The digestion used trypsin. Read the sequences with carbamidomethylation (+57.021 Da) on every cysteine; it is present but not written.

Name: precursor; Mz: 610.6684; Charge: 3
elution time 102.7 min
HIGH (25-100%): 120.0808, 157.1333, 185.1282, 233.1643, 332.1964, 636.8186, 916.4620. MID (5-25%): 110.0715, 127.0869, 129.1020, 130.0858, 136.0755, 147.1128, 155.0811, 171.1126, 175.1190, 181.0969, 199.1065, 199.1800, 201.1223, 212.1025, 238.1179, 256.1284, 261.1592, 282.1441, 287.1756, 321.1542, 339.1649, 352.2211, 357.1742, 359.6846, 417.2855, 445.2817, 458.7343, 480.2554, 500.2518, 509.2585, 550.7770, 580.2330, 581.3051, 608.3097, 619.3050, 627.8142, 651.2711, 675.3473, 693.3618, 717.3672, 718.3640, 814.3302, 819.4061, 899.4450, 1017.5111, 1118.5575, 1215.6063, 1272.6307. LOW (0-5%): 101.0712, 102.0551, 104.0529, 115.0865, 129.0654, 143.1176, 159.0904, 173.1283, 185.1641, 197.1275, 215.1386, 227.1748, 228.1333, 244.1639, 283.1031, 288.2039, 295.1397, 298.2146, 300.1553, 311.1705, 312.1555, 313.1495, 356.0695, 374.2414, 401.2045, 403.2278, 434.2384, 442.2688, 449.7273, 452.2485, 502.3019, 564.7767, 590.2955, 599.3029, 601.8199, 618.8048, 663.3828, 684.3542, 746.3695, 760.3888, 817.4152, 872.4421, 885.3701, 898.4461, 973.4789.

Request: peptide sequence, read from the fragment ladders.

Taking the precursor at m/z 610.6684 with its charge of 3+, we get a neutral mass of 1828.983 Da.

The y ions, taken from the C-terminus, build up from water plus a proton (19.018):
y1 175.1190: +156.1012 = R
y 480.2554: +305.1364 = a gap, not read here
y 581.3051: +101.0497 = T
y 718.3640: +137.0589 = H
y 819.4061: +101.0421 = T
y 916.4620: +97.0559 = P
y 1017.5111: +101.0491 = T
y 1118.5575: +101.0464 = T
y 1215.6063: +97.0488 = P
y 1272.6307: +57.0244 = G
Last y ion to whole peptide (MH+): 557.36 = a gap, not read here

b ions: N-terminus first, starting mass one proton (1.007):
b2 185.1282: +184.1209 = a gap (could be A + L/I, in either order)
b3 332.1964: +147.0682 = F
b4 445.2817: +113.0853 = L/I

The complement of y 1272.6307 lies 113.09 from b 445.2817: L/I

That gives (184.1209 Da)FLLGPTTPTHT(305.1364 Da)R; these steps do not settle the rest. I and L are not distinguished.

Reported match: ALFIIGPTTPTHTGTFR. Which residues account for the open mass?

184.1209 Da is AL, whose residues add up to 184.121.
305.1364 Da is GTF, whose residues add up to 305.138.
Peptide mass: 1828.984 Da (calculated).

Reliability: 99%
Peak annotations:
y1	175.1190
y4	480.2554
y5	581.3051
y6	718.3640
y6(2+)	359.6846
y7	819.4061
y8	916.4620
y8(2+)	458.7343
y9	1017.5111
y9(2+)	509.2585
y10	1118.5575
y11	1215.6063
y11(2+)	608.3097
y12	1272.6307
y12(2+)	636.8186
y13(2+)	693.3618
b2	185.1282
b3	332.1964
b4	445.2817
y7-18(2+)	401.2045
y8-18	898.4461
y8-18(2+)	449.7273
y9-18(2+)	500.2518
y10-18(2+)	550.7770
y11-18(2+)	599.3029
y12-18(2+)	627.8142
y13-18(2+)	684.3542
a2	157.1333
a4	417.2855
GP-28 internal	127.0869
IG-28 internal	143.1176
GP internal	155.0811
IG internal	171.1126
PT-18 internal	181.0969
PT internal	199.1065
II-28 internal	199.1800
II internal	227.1748
LF-28 internal	233.1643
GPT-18 internal	238.1179
GPT internal	256.1284
LF internal	261.1592
PTT-18 internal	282.1441
PTT internal	300.1553
GPTT internal	357.1742
LFI internal	374.2414
imm H	110.0715
imm F	120.0808